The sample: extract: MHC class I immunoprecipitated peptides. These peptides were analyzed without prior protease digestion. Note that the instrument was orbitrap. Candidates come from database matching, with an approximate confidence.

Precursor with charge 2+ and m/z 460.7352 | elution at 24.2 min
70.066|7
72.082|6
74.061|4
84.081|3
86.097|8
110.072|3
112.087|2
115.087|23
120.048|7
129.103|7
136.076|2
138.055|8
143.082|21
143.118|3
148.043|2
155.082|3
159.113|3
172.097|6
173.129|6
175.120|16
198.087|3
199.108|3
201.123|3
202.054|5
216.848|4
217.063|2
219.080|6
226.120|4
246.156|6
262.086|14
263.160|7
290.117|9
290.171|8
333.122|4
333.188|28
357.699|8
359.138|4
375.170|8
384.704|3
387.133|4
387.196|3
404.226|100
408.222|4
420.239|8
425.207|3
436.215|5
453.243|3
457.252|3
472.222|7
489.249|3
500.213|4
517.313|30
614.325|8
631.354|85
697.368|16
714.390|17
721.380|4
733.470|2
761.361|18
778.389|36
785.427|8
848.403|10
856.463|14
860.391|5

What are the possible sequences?
  AAM[+15.9949]NLASAR [0.99]

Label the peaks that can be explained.
y1+: 175.120
y2+: 246.156
y3+: 333.188
y4+: 404.226
y5+: 517.313
y6+: 631.354
y7+: 778.389
b2+: 143.082
b3+: 290.117
y4-NH3+: 387.196
y6-NH3+: 614.325
y7-CH4SO+: 714.390
y7-NH3+: 761.361
y8-CH4SO+: 785.427
b3-CH4SO+: 226.120
b4-NH3+: 387.133
b5-CH4SO+: 453.243
b5-NH3+: 500.213
a2+: 115.087
internal AM[+15.9949]: 219.080
internal M[+15.9949]N: 262.086
internal AM[+15.9949]N: 333.122
internal M[+15.9949]NL: 375.170
immonium L/I: 86.097
immonium R-NH3: 112.087

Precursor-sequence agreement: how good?
The error is +1.4 ppm, given a calculated m/z of 460.7346.